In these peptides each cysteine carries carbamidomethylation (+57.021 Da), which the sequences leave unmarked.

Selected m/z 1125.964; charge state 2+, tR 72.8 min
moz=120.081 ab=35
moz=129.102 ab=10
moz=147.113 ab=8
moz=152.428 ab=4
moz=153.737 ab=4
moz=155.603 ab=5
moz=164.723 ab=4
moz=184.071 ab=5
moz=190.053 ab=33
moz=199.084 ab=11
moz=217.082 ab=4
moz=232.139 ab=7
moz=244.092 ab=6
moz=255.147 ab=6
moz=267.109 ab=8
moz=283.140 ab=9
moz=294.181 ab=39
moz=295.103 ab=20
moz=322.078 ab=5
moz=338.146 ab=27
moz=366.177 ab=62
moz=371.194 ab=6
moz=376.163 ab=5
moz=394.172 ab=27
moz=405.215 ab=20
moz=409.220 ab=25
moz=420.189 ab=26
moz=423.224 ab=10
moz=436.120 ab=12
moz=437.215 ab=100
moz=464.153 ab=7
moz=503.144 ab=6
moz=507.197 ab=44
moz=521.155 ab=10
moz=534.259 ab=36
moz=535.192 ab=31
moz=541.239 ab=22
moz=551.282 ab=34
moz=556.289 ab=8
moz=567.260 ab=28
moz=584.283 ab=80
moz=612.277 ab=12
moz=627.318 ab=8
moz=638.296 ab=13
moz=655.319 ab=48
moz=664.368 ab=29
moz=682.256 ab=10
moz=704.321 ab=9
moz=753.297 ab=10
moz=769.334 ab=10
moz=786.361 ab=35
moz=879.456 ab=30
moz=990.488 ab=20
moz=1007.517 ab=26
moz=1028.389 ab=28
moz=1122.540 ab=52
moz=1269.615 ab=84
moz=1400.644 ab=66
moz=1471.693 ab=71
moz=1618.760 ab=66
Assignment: AT(+79.97)S(+79.97)NVFAMFDQSQIQEFK
Confidence: high
Formula: C93H141N23O36P2S | Calculated monoisotopic mass: 2249.9106 Da | Intensity explained: 48% | Bonds covered: 12 of 17 | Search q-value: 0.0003 | Order taken from the database: A1-V5, S12-Q13
Fragment matches:
120.081 → imm. F
129.102 → y1-H2O
147.113 → y1
244.092 → internal DQ
294.181 → y2
322.078 → b3-H3PO4
371.194 → internal IQE
405.215 → y3-H2O
423.224 → y3
436.120 → b4-H3PO4
534.259 → y4-NH3
535.192 → b5-H3PO4
551.282 → y4
664.368 → y5
682.256 → b6-H3PO4
753.297 → b7-H3PO4
879.456 → y7
990.488 → y8-NH3
1007.517 → y8
1122.540 → y9
1269.615 → y10
1400.644 → y11
1471.693 → y12
1618.760 → y13

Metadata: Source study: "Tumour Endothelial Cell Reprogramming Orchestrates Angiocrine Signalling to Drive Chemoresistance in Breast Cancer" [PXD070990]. The biological source of the sample is Mus musculus. The study asks how doxorubicin-induced reprogramming of tumour endothelial cells alters angiocrine signalling and promotes chemoresistance in the MMTV-PyMT mouse breast cancer model. For phosphoproteomics, MMTV-PyMT tumour-derived cancer cells were primed with conditioned media from tumour endothelial cells treated with vehicle or doxorubicin, then treated with vehicle (PBS) or doxorubicin for 45 minutes or 2 days. Experimental condition: strain: MMTV-PyMT tumour-derived cancer cells; material: cultured tumour epithelial cells; time: 2 days; extract: phosphopeptides (TiO2 enrichment). Protein digestion was performed with trypsin. For these measurements the instrument was Q Exactive.